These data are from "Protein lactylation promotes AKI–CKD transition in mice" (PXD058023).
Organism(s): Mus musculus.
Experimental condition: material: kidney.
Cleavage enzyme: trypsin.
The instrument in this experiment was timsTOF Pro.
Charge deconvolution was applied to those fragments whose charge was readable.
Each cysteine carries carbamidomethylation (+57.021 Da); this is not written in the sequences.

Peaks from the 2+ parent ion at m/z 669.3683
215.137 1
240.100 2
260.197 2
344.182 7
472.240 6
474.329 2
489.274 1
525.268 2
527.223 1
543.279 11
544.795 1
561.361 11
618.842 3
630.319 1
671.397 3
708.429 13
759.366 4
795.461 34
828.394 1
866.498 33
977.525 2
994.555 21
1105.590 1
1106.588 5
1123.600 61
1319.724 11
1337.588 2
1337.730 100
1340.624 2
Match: TIEQASFSK[hydroxyisobutyryl]LK (confidence 0.90)
PTMs: hydroxyisobutyrylation on K9
Calculated mass: 1336.7238 Da
Precursor mass error: -1.3 ppm
Matched intensity: 91%
Bond coverage: 9 of 10
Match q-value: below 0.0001
From protein: UbiE1 (Tmt1a, Q1XG79)
Residues: 211-221
Organism: Mus musculus
Neutral mass: 1336.722 Da
Marked peaks: b2 at 215.137, y2 at 260.197, b3 at 344.182, b4 at 472.240, y3 at 474.329, y8-NH3++ at 489.274, b5-H2O at 525.268, b5 at 543.279, y4 at 561.361, y10++ at 618.842, y5 at 708.429, b7-H2O at 759.366, y6 at 795.461, y7 at 866.498, y8-NH3 at 977.525, y8 at 994.555, y9-H2O at 1105.590, y9 at 1123.600, precursor at 1337.730